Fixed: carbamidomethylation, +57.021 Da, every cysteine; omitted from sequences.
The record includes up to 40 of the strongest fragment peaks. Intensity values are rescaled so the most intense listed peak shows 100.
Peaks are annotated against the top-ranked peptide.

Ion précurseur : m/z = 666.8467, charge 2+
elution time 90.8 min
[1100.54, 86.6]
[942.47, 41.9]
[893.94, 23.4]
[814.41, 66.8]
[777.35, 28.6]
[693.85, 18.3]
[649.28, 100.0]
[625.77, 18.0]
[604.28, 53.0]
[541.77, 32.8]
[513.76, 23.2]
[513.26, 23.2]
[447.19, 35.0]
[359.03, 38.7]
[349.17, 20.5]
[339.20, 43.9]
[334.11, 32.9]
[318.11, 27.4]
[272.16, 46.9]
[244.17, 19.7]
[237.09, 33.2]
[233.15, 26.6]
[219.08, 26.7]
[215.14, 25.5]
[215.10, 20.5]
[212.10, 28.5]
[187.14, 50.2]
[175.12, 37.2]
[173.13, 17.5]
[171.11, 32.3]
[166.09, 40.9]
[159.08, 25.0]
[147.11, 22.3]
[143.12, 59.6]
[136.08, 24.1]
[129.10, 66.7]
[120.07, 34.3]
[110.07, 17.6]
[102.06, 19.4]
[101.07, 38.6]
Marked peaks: y1 +T 120.07; y2 +I 233.15; b5 604.28; b7 +PL 814.41; b8 +Q 942.47; b10 +TG 1100.54; y1-H2O 102.06; y2-H2O 215.14; y3-H2O 272.16; b9-H2O++ 513.26; b10-H2O++ 541.77; internal PLQ 339.20; imm(Q) 101.07; b9-H2O++ M+1 513.76
First choice: KSVCEPLQTGIT (confidence 90%)
PTMs: only the fixed ones; Molecular formula: C56H97N15O20S; Calculated monoisotopic mass: 1331.6755 Da; Error: +2.5 ppm; Intensity explained: 39%; Bonds covered: 5 of 11; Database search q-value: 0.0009; Measured neutral mass: 1331.679 Da

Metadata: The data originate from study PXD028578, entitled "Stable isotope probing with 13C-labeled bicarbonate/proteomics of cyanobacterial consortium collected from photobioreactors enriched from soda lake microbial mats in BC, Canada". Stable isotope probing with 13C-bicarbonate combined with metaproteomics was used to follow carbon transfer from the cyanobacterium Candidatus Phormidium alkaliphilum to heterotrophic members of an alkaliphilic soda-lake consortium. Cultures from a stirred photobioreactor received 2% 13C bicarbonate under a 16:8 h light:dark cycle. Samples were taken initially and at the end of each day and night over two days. Digestion protease: trypsin. The spectra come from Q Exactive, and fragmentation was by HCD.